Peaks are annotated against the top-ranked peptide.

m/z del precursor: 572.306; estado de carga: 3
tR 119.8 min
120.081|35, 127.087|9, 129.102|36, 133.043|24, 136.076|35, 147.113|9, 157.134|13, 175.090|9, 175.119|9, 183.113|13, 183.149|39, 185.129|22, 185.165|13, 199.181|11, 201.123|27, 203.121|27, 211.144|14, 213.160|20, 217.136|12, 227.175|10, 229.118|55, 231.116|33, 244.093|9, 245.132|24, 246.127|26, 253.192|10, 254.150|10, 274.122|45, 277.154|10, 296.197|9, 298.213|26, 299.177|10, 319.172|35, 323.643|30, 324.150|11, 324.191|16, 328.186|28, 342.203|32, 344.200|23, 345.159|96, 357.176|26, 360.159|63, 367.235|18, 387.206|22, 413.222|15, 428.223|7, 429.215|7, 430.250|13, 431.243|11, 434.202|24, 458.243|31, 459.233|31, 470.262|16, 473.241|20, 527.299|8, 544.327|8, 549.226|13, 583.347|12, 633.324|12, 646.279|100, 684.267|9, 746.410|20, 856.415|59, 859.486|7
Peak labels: 175.119 = y1+ +R | 319.172 = y3+ +GS | 434.202 = y4+ +D | 549.226 = y5+ +D | 646.279 = y6+ +P | 323.643 = y6++ | 856.415 = y8+ +PL | 229.118 = b2+ +LD | 357.176 = b3+ +Q | 470.262 = b4+ +L | 583.347 = b5+ +I | 746.410 = b6+ +Y | 859.486 = b7+ +I | 201.123 = a2+ | 136.076 = imm Y
Interpretation: LDQLIYIPLPDDGSR, probability 99%
Mods: none
Formula: C77H123N19O25
Calculated mass: 1713.8938 Da
Backbone bonds with an ion: 11 of 14
Source protein: vesicle-fusing ATPase (NEMVEDRAFT_v1g190325, A7SJ61)
Species: Nematostella vectensis

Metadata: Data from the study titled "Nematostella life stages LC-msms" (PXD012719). The origin of the sample is Nematostella vectensis. Digested with trypsin. Tandem mass spectra were obtained on Q Exactive by means of HCD fragmentation.